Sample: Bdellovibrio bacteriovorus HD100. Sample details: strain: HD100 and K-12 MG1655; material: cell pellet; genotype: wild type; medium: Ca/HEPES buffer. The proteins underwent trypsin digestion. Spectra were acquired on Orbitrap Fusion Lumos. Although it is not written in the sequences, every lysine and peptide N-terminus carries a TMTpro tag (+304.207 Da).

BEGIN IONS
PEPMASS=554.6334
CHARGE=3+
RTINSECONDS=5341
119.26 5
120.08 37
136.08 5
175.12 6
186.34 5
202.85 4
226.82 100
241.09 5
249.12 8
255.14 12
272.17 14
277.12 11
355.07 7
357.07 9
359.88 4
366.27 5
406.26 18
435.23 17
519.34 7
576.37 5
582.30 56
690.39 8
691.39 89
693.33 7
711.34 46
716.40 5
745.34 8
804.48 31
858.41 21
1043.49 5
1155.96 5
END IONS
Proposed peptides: {"TLGDLFEFYPR": "about even, 60%", "TIGDLFEFYPR": "less likely, 35%"}
Neutral mass: 1660.878 Da
Fragment assignments under the best match: 120.08 Imm-F | 136.08 Imm-Y | 175.12 y1 | 249.12 int(FE-CO) | 255.14 y2-NH3 | 272.17 y2 | 277.12 int(FE) | 406.26 b1 | 435.23 y3 | 519.34 b2 | 576.37 b3 | 582.30 y4 | 691.39 b4 | 711.34 y5 | 804.48 b5 | 858.41 y6